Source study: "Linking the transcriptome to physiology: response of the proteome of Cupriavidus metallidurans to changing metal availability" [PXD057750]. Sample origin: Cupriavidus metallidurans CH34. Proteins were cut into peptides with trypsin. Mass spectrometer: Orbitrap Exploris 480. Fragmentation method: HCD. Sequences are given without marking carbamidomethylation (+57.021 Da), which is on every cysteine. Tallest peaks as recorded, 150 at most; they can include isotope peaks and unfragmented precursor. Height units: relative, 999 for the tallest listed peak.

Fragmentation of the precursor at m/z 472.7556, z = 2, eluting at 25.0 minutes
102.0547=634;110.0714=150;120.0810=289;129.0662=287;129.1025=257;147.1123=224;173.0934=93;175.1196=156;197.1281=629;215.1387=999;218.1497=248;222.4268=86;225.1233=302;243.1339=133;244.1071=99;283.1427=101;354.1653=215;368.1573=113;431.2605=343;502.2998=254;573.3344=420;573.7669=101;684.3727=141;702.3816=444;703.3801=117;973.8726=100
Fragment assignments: 147.11 is y1 +K | 218.15 is y2 +A | 431.26 is y5 +GGV | 502.30 is y6 +A | 573.33 is y7 +A | 702.38 is y8 +E | 243.13 is b2 +EI | 129.10 is y1-H2O | 684.37 is y8-H2O | 225.12 is b2-H2O | 354.17 is b3-H2O | 102.05 is a1 | 215.14 is a2 | 129.07 is AG internal | 703.38 is y8+i
First choice: EIEAAGGVAK (99%)
Chemical formula: C40H69N11O15
Monoisotopic mass: 943.4975 Da
Error: -0.9 ppm
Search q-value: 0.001
Source protein: Dihydroxy-acid dehydratase (ilvD, Q1LEH9)
Position in protein: 63-72
Precursor neutral mass: 943.497 Da
Order not shown by the fragments: E1-I2, G6-V8